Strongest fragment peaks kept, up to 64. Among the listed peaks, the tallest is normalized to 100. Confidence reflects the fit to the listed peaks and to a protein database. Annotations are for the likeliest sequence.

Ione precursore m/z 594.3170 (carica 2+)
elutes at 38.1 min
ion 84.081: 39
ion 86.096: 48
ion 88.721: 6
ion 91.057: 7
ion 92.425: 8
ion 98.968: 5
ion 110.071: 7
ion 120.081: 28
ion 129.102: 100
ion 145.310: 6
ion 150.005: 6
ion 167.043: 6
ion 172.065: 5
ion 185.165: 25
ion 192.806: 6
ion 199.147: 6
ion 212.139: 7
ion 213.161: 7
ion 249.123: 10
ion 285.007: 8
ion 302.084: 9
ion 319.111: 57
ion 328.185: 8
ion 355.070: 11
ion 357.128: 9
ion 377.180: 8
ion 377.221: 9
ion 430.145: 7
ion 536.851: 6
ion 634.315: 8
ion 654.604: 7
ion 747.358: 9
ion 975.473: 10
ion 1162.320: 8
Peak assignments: {"84.081": "imm(K-NH3)", "86.096": "imm(L/I)", "129.102": "y1-H2O", "185.165": "a2", "213.161": "b2", "328.185": "b3", "747.358": "y6", "975.473": "y8"}
Proposed sequence: VIDIAEDREK
Assignment confidence: 0.90
Formula: C50H86N14O19
Calculated monoisotopic mass: 1186.6194 Da
Matched intensity: 49%
Bonds covered: 3 of 9
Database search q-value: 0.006
Protein match: Carbamoyl phosphate synthase large chain (carB, O25577)
Species: Helicobacter pylori
Neutral mass: 1186.619 Da
Order not fixed by the main ion series: V1-I2, A5-K10

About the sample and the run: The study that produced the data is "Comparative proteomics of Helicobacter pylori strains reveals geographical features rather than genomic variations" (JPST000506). The peptides result from digestion with trypsin.